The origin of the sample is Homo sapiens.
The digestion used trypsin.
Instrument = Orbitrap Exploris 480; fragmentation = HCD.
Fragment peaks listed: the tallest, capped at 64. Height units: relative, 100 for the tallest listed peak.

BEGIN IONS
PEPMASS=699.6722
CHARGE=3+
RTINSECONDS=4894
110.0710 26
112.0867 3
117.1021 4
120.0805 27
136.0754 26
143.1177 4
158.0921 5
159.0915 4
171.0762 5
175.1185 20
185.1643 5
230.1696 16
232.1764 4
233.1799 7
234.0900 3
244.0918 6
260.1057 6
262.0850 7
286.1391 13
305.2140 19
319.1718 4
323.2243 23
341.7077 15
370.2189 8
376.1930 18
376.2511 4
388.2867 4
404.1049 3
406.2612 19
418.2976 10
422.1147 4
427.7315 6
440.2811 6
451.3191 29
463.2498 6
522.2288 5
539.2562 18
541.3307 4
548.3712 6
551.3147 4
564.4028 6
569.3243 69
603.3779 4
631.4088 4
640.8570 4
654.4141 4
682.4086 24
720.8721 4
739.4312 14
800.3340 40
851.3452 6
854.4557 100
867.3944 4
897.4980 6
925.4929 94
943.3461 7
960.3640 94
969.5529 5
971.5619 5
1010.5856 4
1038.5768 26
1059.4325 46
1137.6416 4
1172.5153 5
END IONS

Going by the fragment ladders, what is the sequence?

The 3+ precursor at m/z 699.6722 corresponds to a neutral mass of 2095.995 Da.

y ladder (C-terminus first), start = water + proton (19.018):
y1 175.1185: +156.1007 = R
y3 319.1718: +144.0533 = a gap, perhaps G + S
y4 376.1930: +57.0212 = G
y5 539.2562: +163.0632 = Y
y7 800.3340: +261.0778 = a gap, perhaps C(+57.02) + T, or M(+15.99) + N
y8 960.3640: +160.0300 = C(+57.02)
y9 1059.4325: +99.0685 = V
y10 1172.5153: +113.0828 = L/I
MH+ exceeds the last y ion by 924.49, corresponding to an unassigned stretch

b ladder (N-terminus first), start = proton (1.007):
b1 406.2612: +405.2539 = T with the terminal +304.21
b2 569.3243: +163.0631 = Y
b3 682.4086: +113.0843 = L/I
b4 739.4312: +57.0226 = G
b5 854.4557: +115.0245 = perhaps D
b6 925.4929: +71.0372 = A
b7 1038.5768: +113.0839 = L/I
b8 1137.6416: +99.0648 = V

Putting the steps together: [TMTpro]-TYLG<gap 115.0245>ALVC[Carbamidomethyl]<gap 261.0778>YG<gap 144.0533>R. This is not a full sequence. I and L are not distinguished.

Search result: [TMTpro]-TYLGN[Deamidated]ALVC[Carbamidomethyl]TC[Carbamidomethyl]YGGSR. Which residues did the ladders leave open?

Gap 115.0245 -> N[Deamidated] (115.027)
Gap 261.0778 -> TC[Carbamidomethyl] (261.078)
Gap 144.0533 -> GS (144.053)
Total: 2095.999 Da calculated, 2095.995 Da from the precursor.

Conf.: confident, 99%
Assignments: [(112.0867, "imm(R-NH3)"), (136.0754, "imm(Y)"), (158.0921, "y1-NH3"), (175.1185, "y1"), (234.0900, "internal-C[Carbamidomethyl]T-CO"), (244.0918, "internal-GN[Deamidated]A"), (260.1057, "internal-VC[Carbamidomethyl]"), (262.0850, "internal-C[Carbamidomethyl]T"), (286.1391, "internal-LGN[Deamidated]"), (305.2140, "tag ion"), (319.1718, "y3"), (376.1930, "y4"), (404.1049, "internal-C[Carbamidomethyl]TC[Carbamidomethyl]-H2O"), (406.2612, "b1"), (422.1147, "internal-C[Carbamidomethyl]TC[Carbamidomethyl]"), (522.2288, "y5-NH3"), (539.2562, "y5"), (541.3307, "a2"), (551.3147, "b2-H2O"), (569.3243, "b2"), (654.4141, "a3"), (682.4086, "b3"), (739.4312, "b4"), (800.3340, "y7"), (854.4557, "b5"), (897.4980, "a6"), (925.4929, "b6"), (943.3461, "y8-NH3"), (960.3640, "y8"), (1010.5856, "a7"), (1038.5768, "b7"), (1059.4325, "y9"), (1137.6416, "b8"), (1172.5153, "y10")]